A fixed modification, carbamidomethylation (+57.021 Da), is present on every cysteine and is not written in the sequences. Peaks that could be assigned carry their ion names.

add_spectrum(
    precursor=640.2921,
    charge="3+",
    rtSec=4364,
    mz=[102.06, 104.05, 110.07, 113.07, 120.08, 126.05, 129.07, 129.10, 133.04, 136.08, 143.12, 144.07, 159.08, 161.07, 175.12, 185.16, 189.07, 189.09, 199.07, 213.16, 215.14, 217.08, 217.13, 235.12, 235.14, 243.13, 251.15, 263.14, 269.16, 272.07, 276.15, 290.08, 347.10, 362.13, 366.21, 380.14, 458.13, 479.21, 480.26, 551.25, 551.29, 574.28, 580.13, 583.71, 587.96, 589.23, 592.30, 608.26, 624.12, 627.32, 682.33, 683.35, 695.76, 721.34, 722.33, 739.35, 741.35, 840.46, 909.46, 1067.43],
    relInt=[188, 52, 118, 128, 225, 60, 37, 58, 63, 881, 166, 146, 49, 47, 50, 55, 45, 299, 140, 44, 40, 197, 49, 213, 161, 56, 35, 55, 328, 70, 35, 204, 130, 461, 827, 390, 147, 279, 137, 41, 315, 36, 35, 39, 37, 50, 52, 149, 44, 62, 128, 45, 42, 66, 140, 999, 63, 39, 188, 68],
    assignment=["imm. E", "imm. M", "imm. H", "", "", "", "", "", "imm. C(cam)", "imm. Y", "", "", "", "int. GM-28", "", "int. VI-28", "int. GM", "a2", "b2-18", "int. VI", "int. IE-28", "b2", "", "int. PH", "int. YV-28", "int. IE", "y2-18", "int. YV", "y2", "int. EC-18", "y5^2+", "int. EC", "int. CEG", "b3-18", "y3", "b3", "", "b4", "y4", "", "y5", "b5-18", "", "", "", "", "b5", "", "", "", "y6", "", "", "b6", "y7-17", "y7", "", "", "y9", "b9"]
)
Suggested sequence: DTYVIECEGIGMANPHL - 0.99
Formula: C82H127N21O28S2
Precursor mass error: -2.9 ppm
Share of listed intensity explained: 81%
Protein match: RNA 3'-terminal phosphate cyclase (RtcA, Q9D7H3)
Observed mass: 1917.854 Da
Order not shown by the fragments: D1-T2, C7-E8, H16-L17

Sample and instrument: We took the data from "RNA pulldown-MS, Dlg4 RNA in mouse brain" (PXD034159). The material is from Mus musculus. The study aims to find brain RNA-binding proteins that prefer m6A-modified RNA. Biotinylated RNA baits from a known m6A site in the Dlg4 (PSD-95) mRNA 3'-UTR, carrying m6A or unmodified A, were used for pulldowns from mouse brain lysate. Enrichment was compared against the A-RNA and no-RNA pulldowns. The sample: material: brain lysate; extract: RNA pulldown eluate (biotin elution). The peptides result from digestion with trypsin. Analysis was carried out on Q Exactive HF.